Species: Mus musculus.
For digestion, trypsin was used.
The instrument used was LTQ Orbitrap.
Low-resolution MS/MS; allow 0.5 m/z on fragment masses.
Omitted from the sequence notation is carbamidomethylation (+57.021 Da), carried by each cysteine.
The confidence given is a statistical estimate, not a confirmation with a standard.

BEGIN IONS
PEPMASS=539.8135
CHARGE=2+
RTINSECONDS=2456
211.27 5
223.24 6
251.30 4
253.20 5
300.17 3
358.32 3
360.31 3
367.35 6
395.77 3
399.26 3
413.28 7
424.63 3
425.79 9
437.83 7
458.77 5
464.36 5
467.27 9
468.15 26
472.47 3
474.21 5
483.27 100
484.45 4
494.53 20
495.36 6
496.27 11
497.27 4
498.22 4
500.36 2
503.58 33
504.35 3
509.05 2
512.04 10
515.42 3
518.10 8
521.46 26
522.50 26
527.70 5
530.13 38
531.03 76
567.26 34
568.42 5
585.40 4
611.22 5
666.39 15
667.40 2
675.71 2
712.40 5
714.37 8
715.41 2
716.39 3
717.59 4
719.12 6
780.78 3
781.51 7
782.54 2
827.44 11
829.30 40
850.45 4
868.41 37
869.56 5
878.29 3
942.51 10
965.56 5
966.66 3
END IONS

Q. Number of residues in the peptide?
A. 10 residues in total.

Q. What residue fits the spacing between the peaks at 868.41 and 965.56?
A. Subtraction gives 97.15, which matches the residue mass of proline (P) (97.05).

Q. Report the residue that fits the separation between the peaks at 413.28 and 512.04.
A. Gap of 98.76 observed, consistent with residue mass 99.07 for valine (V).

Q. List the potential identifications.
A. LPSDVVTSVR(+6)
How sure: 99%

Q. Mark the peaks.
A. y3 at 367.35, y4 at 468.15, y5 at 567.26, y6 at 666.39, y8 at 868.41, y9 at 965.56, y9²⁺ at 483.27, b2 at 211.27, b4 at 413.28, b5 at 512.04, b6 at 611.22, b7 at 712.40, y8-H2O at 850.45, y8-H2O²⁺ at 425.79, precursor-H2O²⁺ at 531.03, y5 isotope at 568.42, y6 isotope at 667.40, y8 isotope at 869.56, y9 isotope at 966.66

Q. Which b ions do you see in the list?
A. b2, b4, b5, b6 and b7.

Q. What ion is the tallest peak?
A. The peak at m/z 483.27 belongs to y9²⁺, i.e. the last 9 residues (PSDVVTSVR), charge 2+.

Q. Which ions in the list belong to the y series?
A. y3, y4, y5, y6, y8 and y9.